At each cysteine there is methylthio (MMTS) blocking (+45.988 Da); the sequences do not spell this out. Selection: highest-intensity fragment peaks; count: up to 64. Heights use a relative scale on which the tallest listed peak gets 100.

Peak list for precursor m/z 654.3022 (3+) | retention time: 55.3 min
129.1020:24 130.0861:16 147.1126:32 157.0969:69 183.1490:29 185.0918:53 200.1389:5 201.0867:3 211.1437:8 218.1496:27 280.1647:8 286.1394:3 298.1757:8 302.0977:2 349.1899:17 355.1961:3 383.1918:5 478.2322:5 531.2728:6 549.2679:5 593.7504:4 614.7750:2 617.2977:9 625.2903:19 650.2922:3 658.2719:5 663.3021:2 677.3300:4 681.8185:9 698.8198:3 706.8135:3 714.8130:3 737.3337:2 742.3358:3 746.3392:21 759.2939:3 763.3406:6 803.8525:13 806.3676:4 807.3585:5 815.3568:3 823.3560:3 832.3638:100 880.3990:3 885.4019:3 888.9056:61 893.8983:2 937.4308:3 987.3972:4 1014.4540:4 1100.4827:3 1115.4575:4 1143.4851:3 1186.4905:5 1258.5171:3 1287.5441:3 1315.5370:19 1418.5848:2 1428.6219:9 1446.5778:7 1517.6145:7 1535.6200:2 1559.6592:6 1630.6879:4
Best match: SPLGDEEGDRVEQAEMAK
Confidence: 0.99
Calculated mass: 1959.8844 Da | Precursor error: +0.2 ppm | Cleavages seen: 15 of 17 | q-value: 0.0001 | Measured neutral mass: 1959.885 Da
Annotation:
129.1020 24 y1-H2O
130.0861 16 y1-NH3
147.1126 32 y1
157.0969 69 a2
183.1490 29 PL-CO internal
185.0918 53 b2
200.1389 5 y2-H2O
201.0867 3 AE internal
211.1437 8 PL internal
218.1496 27 y2
280.1647 8 b3-H2O
286.1394 3 LGD internal
298.1757 8 b3
302.0977 2 GDE internal
349.1899 17 y3
355.1961 3 b4
383.1918 5 PLGD internal
478.2322 5 y4
531.2728 6 y9²⁺
549.2679 5 y5
593.7504 4 ?
614.7750 2 ?
617.2977 9 y11²⁺
625.2903 19 y17³⁺
650.2922 3 ?
658.2719 5 ?
663.3021 2 ?
677.3300 4 y6
681.8185 9 y12²⁺
698.8198 3 ?
706.8135 3 b13²⁺
714.8130 3 ?
737.3337 2 y13-H2O²⁺
742.3358 3 b14²⁺
746.3392 21 y13²⁺
759.2939 3 ?
763.3406 6 ?
803.8525 13 y14²⁺
806.3676 4 y7
807.3585 5 ?
815.3568 3 ?
823.3560 3 y15-H2O²⁺
832.3638 100 y15²⁺
880.3990 3 y16-NH3²⁺
885.4019 3 ?
888.9056 61 y16²⁺
893.8983 2 ?
937.4308 3 y17²⁺
987.3972 4 ?
1014.4540 4 ?
1100.4827 3 ?
1115.4575 4 ?
1143.4851 3 ?
1186.4905 5 ?
1258.5171 3 ?
1287.5441 3 ?
1315.5370 19 ?
1418.5848 2 ?
1428.6219 9 ?
1446.5778 7 ?
1517.6145 7 ?
1535.6200 2 ?
1559.6592 6 ?
1630.6879 4 ?

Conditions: Species of origin: Marchantia polymorpha. The protease used was trypsin. Acquisition details: instrument Orbitrap Exploris 480, fragmentation HCD.